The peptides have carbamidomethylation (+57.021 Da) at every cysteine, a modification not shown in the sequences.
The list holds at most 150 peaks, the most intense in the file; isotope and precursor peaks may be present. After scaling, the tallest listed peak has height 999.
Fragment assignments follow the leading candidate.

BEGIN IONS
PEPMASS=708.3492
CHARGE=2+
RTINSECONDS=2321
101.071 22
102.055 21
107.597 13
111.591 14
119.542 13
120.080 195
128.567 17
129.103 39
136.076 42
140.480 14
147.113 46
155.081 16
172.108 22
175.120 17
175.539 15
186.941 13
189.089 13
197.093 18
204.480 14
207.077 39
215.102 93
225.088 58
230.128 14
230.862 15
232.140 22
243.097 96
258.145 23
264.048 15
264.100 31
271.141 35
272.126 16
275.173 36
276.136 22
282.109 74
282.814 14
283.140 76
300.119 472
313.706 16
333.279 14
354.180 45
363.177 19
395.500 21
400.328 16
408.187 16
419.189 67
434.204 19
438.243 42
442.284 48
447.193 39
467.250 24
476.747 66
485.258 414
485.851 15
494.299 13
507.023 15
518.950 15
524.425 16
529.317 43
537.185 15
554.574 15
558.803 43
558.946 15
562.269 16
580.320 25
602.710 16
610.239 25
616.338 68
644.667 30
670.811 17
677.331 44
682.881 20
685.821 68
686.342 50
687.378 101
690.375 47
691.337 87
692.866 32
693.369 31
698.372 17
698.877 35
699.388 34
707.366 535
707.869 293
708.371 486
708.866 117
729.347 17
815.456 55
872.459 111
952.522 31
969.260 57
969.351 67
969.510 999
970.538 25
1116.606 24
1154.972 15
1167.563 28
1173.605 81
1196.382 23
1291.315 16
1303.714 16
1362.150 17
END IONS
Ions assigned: 175.120 [y1], 232.140 [y2], 442.284 [y4], 529.317 [y5], 616.338 [y6], 687.378 [y7], 872.459 [y9], 969.510 [y10], 485.258 [y10²⁺], 558.803 [y11²⁺], 1173.605 [y12], 243.097 [b2], 300.119 [b3], 447.193 [b4], 476.747 [y10-NH3²⁺], 225.088 [b2-H2O], 282.109 [b3-H2O], 215.102 [a2], 272.126 [a3], 155.081 [PG internal], 276.136 [AGF internal], 283.140 [PGQ internal], 354.180 [PGQA internal], 101.071 [Imm-Q], 102.055 [Imm-E], 120.080 [Imm-F]
Candidates, best first:
- [Acetyl]-EAGFPGQASSPLGR 0.99
Molecular formula: C61H94N18O21
Calculated mass: 1414.6841 Da
Precursor mass error: -0.2 ppm
Matched intensity: 50%
Protein's organism: Homo sapiens
Precursor neutral mass: 1414.684 Da
Residues whose order the peaks leave open: E1-A2, G6-Q7, P11-L12

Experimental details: Source species: Homo sapiens. Proteolysis was carried out with trypsin. Precursors were fragmented using HCD.